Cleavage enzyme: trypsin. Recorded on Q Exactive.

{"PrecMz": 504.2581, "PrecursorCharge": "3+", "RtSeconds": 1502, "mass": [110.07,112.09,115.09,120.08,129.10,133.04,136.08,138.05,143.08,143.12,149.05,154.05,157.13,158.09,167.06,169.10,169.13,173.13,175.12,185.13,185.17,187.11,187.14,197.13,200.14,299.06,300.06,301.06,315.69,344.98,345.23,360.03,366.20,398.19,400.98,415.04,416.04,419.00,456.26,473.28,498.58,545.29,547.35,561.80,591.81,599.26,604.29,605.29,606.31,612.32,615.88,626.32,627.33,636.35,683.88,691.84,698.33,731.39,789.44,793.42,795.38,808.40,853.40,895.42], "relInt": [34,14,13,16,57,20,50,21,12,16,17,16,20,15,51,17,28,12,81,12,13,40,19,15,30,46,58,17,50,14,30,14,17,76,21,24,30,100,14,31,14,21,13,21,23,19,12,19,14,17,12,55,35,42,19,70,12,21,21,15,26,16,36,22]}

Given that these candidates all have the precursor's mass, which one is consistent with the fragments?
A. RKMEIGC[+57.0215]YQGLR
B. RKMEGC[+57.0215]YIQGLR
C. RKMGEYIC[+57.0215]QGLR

The answer is A. The b and y ions that match come to 6 for A, 4 for B and 3 for C.

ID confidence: 95%
Annotated peaks:
  175.12 y1
  345.23 y3
  473.28 y4
  636.35 y5
  853.40 y7
  545.29 b4
  158.09 y1-NH3
  456.26 y4-NH3
  498.58 prec-NH3^3+
  112.09 immonium R-NH3
  133.04 immonium C(cam)
  136.08 immonium Y